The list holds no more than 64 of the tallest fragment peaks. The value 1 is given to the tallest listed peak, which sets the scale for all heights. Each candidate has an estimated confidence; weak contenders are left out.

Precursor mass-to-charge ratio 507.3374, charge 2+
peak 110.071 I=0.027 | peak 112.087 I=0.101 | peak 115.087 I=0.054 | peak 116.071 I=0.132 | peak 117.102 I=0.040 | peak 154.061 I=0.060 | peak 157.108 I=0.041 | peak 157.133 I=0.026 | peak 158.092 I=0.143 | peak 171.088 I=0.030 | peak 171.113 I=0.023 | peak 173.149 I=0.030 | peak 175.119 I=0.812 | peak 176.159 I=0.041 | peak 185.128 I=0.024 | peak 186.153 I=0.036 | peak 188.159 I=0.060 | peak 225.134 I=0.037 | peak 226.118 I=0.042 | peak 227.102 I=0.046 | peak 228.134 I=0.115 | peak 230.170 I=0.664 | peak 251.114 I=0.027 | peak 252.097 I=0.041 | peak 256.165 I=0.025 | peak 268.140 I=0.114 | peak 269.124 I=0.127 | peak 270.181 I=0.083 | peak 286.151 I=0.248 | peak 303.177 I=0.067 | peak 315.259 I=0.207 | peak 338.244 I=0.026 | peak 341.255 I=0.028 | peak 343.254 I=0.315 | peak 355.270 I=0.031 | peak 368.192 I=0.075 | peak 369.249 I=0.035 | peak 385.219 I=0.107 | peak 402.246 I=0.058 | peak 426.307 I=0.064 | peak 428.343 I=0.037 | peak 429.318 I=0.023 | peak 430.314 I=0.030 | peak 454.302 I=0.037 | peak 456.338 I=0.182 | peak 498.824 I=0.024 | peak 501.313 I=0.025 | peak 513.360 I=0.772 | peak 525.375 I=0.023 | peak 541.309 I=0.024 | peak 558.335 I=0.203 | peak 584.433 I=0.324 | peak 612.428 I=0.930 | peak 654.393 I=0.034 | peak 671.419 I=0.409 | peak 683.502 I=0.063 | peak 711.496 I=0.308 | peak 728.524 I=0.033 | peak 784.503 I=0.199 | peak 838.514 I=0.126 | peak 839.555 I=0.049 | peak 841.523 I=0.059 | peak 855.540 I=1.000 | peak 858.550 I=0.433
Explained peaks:
- y1 +R, 175.119
- y2 +Q, 303.177
- y3 +V, 402.246
- y4 +V, 501.313
- y5 +G, 558.335
- y6 +L, 671.419
- b1 +[+229.1629]-L, 343.254
- b2 +L, 456.338
- b3 +G, 513.360
- b4 +V, 612.428
- b5 +V, 711.496
- b6 +Q, 839.555
- y1-H2O, 157.108
- y1-NH3, 158.092
- y2-NH3, 286.151
- y3-NH3, 385.219
- y5-NH3, 541.309
- y6-NH3, 654.393
- a1, 315.259
- a2, 428.343
- a4, 584.433
- a5, 683.502
- p-NH3++, 498.824
- internal LG, 171.113
- internal VQ, 228.134
- internal GVV, 256.165
- internal LGV, 270.181
- internal LGVV, 369.249
- immonium R-NH3, 112.087
- intact tag, 230.170
Peptide: [+229.1629]-LLGVVQR [0.99]
Modifications: a TMT 6/10/11-plex tag on the N-terminus; Formula: C43[13C]4H85N12[15N]O11; Theoretical neutral mass: 1012.6596 Da; Error: +0.6 ppm; From protein: Tiggrin (Tig, Q9VMD9); Residues: 355-361; Stretches of unproven order: none

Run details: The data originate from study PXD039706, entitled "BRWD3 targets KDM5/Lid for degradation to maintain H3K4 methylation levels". The biological source of the sample is Drosophila melanogaster. Conditions of this sample: material: embryos; time: 18-24 h after egg laying; extract: anti-HA immunoprecipitation; mixed conditions: BRWD3-HA IP and Oregon-R control IP, 3 replicates each. enzyme=trypsin. Spectra were acquired by HCD fragmentation; the instrument was Orbitrap Fusion.